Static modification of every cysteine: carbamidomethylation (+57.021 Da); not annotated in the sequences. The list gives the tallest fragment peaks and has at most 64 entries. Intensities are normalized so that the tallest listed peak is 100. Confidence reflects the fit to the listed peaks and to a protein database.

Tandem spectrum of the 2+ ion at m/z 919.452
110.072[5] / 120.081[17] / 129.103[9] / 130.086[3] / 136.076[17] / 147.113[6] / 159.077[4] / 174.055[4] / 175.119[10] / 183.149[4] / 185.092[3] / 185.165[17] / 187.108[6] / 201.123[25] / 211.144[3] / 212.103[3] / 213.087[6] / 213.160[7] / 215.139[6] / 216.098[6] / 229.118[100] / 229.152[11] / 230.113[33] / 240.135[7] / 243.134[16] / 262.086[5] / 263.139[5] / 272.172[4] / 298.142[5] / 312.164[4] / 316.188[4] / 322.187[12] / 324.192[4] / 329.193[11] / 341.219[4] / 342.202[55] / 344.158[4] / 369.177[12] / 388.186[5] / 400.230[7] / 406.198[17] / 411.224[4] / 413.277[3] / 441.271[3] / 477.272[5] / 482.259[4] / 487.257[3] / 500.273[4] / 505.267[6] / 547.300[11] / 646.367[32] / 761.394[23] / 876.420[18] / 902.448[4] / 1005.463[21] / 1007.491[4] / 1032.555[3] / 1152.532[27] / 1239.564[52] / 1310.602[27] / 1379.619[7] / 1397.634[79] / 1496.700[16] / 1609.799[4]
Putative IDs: {"VELVSASFEDDVFAGPR": "secure"}
Elemental formula: C82H124N20O28 | Matched intensity: 73% | Bonds covered: 15 of 16 | Protein: Methionine--tRNA ligase, cytoplasmic (LOC118279867, A0A9R0E3E4) | Protein's organism: Spodoptera frugiperda | Neutral mass: 1836.889 Da
Peaks accounted for: y1 175.12; y2 272.17; y3 329.19; y4 400.23; y5 547.30; y6 646.37; y7 761.39; y8 876.42; y9 1005.46; y10 1152.53; y11 1239.56; y12 1310.60; y13 1397.63; y14 1496.70; y15 1609.80; b2 229.12; b3 342.20; b4 441.27; y3-NH3 312.16; y13-H2O 1379.62; b3-H2O 324.19; a2 201.12; a4 413.28; int SA 159.08; int LV-CO 185.17; int VS 187.11; int LV 213.16; int EL-CO 215.14; int EL 243.13; F immonium 120.08

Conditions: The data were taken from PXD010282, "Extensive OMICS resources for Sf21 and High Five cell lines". The study's record names Spodoptera frugiperda and Trichoplusia ni. The sample: strain: Sf21; material: cells; extract: tryptic peptides, high pH reversed-phase prefractionated; method: MaxQuant Andromeda peak list, HCD FTMS. The digest was prepared with trypsin. Fragment m/z values are singly charged equivalents where a charge could be assigned, and as recorded otherwise.